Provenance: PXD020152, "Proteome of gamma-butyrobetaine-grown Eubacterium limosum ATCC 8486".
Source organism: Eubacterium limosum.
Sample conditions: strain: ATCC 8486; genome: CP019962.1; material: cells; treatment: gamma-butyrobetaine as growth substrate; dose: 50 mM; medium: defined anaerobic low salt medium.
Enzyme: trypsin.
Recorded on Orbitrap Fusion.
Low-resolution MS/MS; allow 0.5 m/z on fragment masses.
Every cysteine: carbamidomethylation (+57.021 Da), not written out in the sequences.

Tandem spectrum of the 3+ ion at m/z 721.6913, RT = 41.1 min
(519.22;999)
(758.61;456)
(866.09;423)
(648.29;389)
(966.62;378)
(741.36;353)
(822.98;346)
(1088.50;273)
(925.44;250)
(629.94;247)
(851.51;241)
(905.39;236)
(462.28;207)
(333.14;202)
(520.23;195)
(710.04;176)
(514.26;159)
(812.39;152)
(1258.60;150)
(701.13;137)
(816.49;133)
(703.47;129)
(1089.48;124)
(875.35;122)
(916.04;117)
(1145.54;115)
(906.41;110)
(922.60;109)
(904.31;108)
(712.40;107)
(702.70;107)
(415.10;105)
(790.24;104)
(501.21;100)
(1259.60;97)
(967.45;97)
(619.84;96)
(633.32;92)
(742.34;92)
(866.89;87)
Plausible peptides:
* N[+0.9840]GEIVNIALYGIDAAEGETGR [0.95]
Modified residues: deamidation on N1
Precursor error: +1.4 ppm
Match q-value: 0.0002
Measured neutral mass: 2162.052 Da
What each peak is: 333.14 [y3]; 462.28 [y4]; 519.22 [y5]; 648.29 [y6]; 790.24 [y8]; 905.39 [y9]; 619.84 [y12++]; 875.35 [y17++]; 415.10 [b4]; 514.26 [b5]; 741.36 [b7]; 812.39 [b8]; 925.44 [b9]; 1088.50 [b10]; 1145.54 [b11]; 1258.60 [b12]; 629.94 [b12++]; 758.61 [b15++]; 822.98 [b16++]; 851.51 [b17++]; 916.04 [b18++]; 966.62 [b19++]; 816.49 [y16-H2O++]; 866.09 [y17-H2O++]; 922.60 [y18-H2O++]; 520.23 [y5 isotope]; 742.34 [b7 isotope]; 906.41 [y9 isotope]; 1089.48 [b10 isotope]; 1259.60 [b12 isotope]